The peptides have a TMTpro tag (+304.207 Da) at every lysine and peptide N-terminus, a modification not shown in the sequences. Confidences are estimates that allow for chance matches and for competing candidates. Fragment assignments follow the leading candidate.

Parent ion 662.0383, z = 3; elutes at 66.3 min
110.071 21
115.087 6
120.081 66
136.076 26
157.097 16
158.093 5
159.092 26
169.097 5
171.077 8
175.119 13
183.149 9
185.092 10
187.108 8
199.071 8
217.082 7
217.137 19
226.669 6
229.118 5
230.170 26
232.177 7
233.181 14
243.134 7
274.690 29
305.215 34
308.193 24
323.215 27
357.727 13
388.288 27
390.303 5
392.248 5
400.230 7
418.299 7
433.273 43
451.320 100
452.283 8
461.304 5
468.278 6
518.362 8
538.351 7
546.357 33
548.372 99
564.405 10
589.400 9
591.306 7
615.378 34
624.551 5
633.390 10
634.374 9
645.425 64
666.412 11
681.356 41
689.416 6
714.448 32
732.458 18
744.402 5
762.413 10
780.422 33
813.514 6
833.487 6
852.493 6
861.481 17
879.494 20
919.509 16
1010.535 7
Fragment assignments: 451.320 = y1, 548.372 = y2, 274.690 = y2(2+), 645.425 = y3, 323.215 = y3(2+), 732.458 = y4, 433.273 = b1, 546.357 = b2, 681.356 = b3, 780.422 = b4, 879.494 = b5, 1010.535 = b6, 714.448 = y4-H2O, 357.727 = y4-H2O(2+), 762.413 = b4-H2O, 861.481 = b5-H2O, 518.362 = a2, 157.097 = internal-SP-CO, 185.092 = internal-SP, 199.071 = internal-ES-H2O, 217.082 = internal-ES, 243.134 = internal-LE, 305.215 = whole tag
Proposed sequence: QIC(+31.99)VVMLESPPK (confidence 0.90)
PTMs: dioxidation on C3
Share of listed intensity explained: 57%
Bond coverage: 10 of 11
Precursor neutral mass: 1983.093 Da
Residues whose order the peaks leave open: L7-E8

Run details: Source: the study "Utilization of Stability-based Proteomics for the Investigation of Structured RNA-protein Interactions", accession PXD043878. The sample derives from Homo sapiens. Experimental condition: strain: LNCaP; material: nuclear lysate. The protease used was trypsin. Data were collected with HCD fragmentation on Orbitrap Exploris 480.